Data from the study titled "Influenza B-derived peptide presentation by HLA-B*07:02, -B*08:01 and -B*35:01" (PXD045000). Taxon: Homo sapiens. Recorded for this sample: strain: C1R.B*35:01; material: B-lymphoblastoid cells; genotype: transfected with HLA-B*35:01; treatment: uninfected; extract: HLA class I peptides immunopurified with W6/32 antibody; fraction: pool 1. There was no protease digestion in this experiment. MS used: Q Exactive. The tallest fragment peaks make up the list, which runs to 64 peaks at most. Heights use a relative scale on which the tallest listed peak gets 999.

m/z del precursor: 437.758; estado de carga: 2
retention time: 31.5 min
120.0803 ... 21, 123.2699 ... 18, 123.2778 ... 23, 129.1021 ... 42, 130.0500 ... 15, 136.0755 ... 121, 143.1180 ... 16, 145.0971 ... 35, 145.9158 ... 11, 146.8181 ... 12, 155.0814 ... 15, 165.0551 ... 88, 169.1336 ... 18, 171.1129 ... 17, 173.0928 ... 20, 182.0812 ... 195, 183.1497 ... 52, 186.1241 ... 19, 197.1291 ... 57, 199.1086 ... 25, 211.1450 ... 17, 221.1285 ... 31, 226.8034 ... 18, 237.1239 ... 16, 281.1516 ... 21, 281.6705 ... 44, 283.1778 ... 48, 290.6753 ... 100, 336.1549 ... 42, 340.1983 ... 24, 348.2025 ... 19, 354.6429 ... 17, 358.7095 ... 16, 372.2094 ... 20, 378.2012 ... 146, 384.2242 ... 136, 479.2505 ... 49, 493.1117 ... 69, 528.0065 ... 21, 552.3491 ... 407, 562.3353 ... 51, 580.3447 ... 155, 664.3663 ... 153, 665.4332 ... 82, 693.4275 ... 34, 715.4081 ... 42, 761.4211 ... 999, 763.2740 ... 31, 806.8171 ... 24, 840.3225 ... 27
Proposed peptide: LPGKTPVY
Conf.: very likely, 90%
Other candidates: LPQIQLY, long shot, 10%
The fragments do not clearly separate these candidates.
Modified residues: none | Calculated mass: 873.4960 Da | Explained intensity: 65% | Bond coverage: 6 of 7 | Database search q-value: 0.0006
Annotation for the leading candidate: {"761.4211": "y(7)+", "182.0812": "y(1)+", "580.3447": "int PGKTPV", "664.3663": "y(6)+", "378.2012": "y(3)+", "384.2242": "int PGKT", "136.0755": "Imm-Y", "665.4332": "a(7)+", "197.1291": "int PV", "183.1497": "a(2)+", "479.2505": "y(4)+", "283.1778": "int PGK", "693.4275": "b(7)+", "199.1086": "int TP", "281.1516": "y(2)+", "372.2094": "y(7)-H2O++", "186.1241": "int GK", "169.1336": "int PV-CO", "171.1129": "int TP-CO", "211.1450": "b(2)+", "155.0814": "int PG"}